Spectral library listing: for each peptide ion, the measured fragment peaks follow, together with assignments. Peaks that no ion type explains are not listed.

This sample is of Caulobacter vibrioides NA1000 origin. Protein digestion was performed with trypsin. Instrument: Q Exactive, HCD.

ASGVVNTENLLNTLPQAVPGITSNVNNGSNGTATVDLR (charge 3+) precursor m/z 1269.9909
268.1640 ... 48 [internal AVP]
288.2019 ... 426 [y_2]
297.1547 ... 479 [b_4-H2O]
315.1650 ... 74 [b_4]
369.2141 ... 49 [internal PGIT]
396.2230 ... 349 [b_5-H2O]
403.2293 ... 263 [y_3]
414.2332 ... 52 [b_5]
502.2998 ... 74 [y_4]
603.3443 ... 154 [y_5]
674.3801 ... 116 [y_6]
832.4497 ... 120 [y_8]
946.4963 ... 85 [y_9]
967.4893 ... 49 [b_10-H2O]
968.4712 ... 72 [b_10-NH3]
984.9889 ... 61 [y_20-H2O²⁺]
985.4869 ... 306 [b_10]
993.9938 ... 999 [y_20²⁺]
1033.5133 ... 56 [y_10]
1043.5232 ... 80 [y_21²⁺]
1080.5541 ... 52 [b_11-H2O]
1081.5615 ... 72 [b_11-NH3]
1090.5483 ... 164 [y_11]
1098.5782 ... 110 [b_11]
1191.6041 ... 229 [y_24²⁺]
1195.6082 ... 46 [b_12-NH3]
1204.5870 ... 132 [y_12]
1212.6027 ... 51 [b_12]
1295.6517 ... 115 [b_13-H2O]
1301.6138 ... 51 [y_13-NH3]
1313.6544 ... 108 [b_13]
1318.6284 ... 281 [y_13]
1408.7395 ... 233 [b_14-H2O]
1409.7327 ... 271 [b_14-NH3]
1417.6970 ... 89 [y_14]
1426.7543 ... 194 [b_14]
1531.7375 ... 81 [y_15]
1618.7679 ... 96 [y_16]
1719.8214 ... 165 [y_17]
1722.8862 ... 45 [b_17]
1821.9553 ... 77 [b_18]
1969.9644 ... 135 [y_20-NH3]
1986.9951 ... 581 [y_20]
2086.0593 ... 45 [y_21]
Estimated probability: 0.99